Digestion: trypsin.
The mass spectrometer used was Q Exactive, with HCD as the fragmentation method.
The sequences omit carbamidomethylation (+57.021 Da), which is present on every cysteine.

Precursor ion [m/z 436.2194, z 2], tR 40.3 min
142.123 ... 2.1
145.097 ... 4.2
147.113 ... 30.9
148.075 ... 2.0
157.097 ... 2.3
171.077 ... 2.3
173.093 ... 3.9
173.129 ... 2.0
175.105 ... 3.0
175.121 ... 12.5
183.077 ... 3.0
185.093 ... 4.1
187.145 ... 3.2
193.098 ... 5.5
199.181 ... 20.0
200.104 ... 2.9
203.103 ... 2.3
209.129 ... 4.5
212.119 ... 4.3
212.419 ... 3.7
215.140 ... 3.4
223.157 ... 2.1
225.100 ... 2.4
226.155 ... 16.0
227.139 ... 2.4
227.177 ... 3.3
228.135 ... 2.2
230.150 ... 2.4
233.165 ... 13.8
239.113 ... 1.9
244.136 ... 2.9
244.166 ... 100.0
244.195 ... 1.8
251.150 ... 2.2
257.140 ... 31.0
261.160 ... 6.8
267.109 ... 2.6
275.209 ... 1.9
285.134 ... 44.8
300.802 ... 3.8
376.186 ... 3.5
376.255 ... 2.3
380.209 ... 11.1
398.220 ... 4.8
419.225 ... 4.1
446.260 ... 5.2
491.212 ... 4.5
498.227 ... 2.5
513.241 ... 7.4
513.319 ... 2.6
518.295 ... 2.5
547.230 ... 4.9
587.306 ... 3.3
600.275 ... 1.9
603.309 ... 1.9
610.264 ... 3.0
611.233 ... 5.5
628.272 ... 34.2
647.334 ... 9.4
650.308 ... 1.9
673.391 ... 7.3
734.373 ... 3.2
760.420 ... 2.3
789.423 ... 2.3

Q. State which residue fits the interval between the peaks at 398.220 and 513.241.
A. A gap of 115.021 fits aspartate (D), residue mass 115.027.

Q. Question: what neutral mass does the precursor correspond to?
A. Evaluating 2 × (m/z − 1.00728) gives 870.424 Da.

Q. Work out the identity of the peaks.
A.
244.166 → y2
285.134 → b2
628.272 → b5
257.140 → a2
147.113 → y1
226.155 → y2-H2O
233.165 → internal FL-CO
380.209 → b3-H2O
513.241 → b4
261.160 → internal FL
398.220 → b3
491.212 → internal FLDD
376.186 → internal FLD
587.306 → y5
734.373 → y6
610.264 → b5-H2O
227.139 → y2-NH3
600.275 → a5

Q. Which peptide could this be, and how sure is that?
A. HFLDDPK
Confidence in the match: high, 99%
Also possible: n/a

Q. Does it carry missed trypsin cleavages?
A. Count: 0.

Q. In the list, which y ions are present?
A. y1, y2, y5 and y6.